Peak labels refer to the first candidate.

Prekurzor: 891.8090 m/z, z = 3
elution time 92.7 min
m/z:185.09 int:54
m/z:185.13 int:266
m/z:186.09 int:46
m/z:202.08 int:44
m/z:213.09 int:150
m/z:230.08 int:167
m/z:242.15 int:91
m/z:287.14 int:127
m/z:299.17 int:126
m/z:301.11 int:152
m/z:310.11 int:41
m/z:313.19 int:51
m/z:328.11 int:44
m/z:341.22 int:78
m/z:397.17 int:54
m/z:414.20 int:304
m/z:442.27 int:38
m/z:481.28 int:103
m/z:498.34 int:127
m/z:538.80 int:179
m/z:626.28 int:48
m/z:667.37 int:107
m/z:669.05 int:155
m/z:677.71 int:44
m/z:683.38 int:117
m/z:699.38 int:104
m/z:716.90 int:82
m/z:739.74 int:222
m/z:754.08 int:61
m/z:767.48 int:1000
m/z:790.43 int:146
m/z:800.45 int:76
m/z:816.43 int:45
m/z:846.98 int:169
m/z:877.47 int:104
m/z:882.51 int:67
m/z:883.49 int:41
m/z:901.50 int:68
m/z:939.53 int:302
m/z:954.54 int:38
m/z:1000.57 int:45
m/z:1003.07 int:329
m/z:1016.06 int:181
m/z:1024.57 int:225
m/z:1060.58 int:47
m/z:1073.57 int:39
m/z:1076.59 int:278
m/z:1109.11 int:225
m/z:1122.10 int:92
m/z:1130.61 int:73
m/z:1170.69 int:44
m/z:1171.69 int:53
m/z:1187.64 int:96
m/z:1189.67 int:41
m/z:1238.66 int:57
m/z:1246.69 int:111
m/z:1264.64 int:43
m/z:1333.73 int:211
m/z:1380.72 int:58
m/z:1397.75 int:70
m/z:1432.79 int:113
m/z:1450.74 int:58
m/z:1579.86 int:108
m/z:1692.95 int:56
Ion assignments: 498.34 -> y4 | 767.48 -> y7 | 882.51 -> y8 | 939.53 -> y9 | 1076.59 -> y10 | 538.80 -> y10 2+ | 1189.67 -> y11 | 1246.69 -> y12 | 1333.73 -> y13 | 667.37 -> y13 2+ | 1432.79 -> y14 | 716.90 -> y14 2+ | 1579.86 -> y15 | 790.43 -> y15 2+ | 1692.95 -> y16 | 846.98 -> y16 2+ | 1024.57 -> y19 2+ | 1130.61 -> y21 2+ | 185.13 -> b2 | 299.17 -> b3 | 414.20 -> b4 | 626.28 -> b6 | 1016.06 -> y19-NH3 2+ | 1073.57 -> y20-NH3 2+ | 1122.10 -> y21-NH3 2+ | 397.17 -> b4-NH3 | 185.09 -> int(PS) | 186.09 -> int(AN) | 202.08 -> int(ND-CO) | 213.09 -> int(DP) | 230.08 -> int(ND) | 301.11 -> int(AND) | 310.11 -> int(HGD) | 328.11 -> int(DPD)
Candidate: LANDPDPSK[+43.0058]LFVSGIHGDPATPLLR (90%)
Calculated monoisotopic mass: 2672.3922 Da
Mass error: +4.8 ppm
Cleavages seen: 15 of 24
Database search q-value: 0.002
Protein match: Plastocyanin-like domain-containing protein (NITINOP_0723, A0A0S4KVS0)
Precursor neutral mass: 2672.405 Da

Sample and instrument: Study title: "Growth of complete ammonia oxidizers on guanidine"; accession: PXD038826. Taxonomy: Candidatus Nitrospira inopinata. For digestion, trypsin was used. How were the spectra acquired? On Q Exactive HF, using HCD.